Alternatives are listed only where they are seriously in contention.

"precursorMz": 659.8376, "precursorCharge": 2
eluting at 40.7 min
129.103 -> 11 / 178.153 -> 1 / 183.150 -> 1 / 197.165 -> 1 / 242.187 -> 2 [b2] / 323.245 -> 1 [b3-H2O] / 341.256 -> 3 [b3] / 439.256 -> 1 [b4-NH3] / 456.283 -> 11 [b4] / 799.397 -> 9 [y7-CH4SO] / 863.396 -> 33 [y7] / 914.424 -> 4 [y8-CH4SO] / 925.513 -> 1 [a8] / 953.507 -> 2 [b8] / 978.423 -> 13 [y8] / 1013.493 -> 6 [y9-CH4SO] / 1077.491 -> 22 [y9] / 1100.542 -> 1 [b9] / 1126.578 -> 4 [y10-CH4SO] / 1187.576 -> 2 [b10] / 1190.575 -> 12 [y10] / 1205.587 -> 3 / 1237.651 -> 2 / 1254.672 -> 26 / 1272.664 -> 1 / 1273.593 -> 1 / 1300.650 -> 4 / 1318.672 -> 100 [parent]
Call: KLVDPERDM(ox)SL - 99%
Modified residues: oxidation on M9
Formula: C55H95N15O20S
Precursor mass error: +0.6 ppm
Share of listed intensity explained: 81%
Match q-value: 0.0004
From protein: Caprin-1 (CAPRIN1, Q14444)
Protein positions: 191-201
Taxon: Homo sapiens
Observed mass: 1317.661 Da

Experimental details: organism=Homo sapiens. HLA class I complexes immunoprecipitated with W6/32 antibody, eluted with acetic acid, peptides separated on ProSwift RP-1S into two pooled fractions (even/odd), label-free, Orbitrap Fusion Lumos. Recorded for this sample: strain: HCT116; material: colon cancer cells. The peptides were not produced by a protease digestion step. The data come from Orbitrap Fusion Lumos.